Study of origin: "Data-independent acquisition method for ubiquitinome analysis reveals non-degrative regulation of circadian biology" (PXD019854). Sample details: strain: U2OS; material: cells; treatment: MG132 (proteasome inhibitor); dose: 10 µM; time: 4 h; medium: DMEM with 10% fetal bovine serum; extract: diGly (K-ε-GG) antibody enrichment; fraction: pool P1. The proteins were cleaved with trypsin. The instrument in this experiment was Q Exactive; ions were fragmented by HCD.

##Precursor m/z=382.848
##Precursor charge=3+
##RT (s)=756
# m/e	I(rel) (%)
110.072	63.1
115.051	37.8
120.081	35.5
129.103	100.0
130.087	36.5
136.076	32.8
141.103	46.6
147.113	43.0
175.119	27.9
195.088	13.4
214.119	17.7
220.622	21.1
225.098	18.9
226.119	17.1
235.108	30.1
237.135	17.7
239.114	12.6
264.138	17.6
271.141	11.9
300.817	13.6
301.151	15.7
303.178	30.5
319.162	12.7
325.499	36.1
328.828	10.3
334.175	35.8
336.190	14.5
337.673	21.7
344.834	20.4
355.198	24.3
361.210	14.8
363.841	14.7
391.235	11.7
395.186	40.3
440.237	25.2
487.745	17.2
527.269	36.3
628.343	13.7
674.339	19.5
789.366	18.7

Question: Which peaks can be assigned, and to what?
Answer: 175.119 -> y1, 303.178 -> y2, 440.237 -> y3, 220.622 -> y3++, 527.269 -> y4, 264.138 -> y4++, 674.339 -> y5, 337.673 -> y5++, 789.366 -> y6, 395.186 -> y6++, 110.072 -> immonium H, 120.081 -> immonium F

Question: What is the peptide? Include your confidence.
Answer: DK[GG]DFSHQR 99%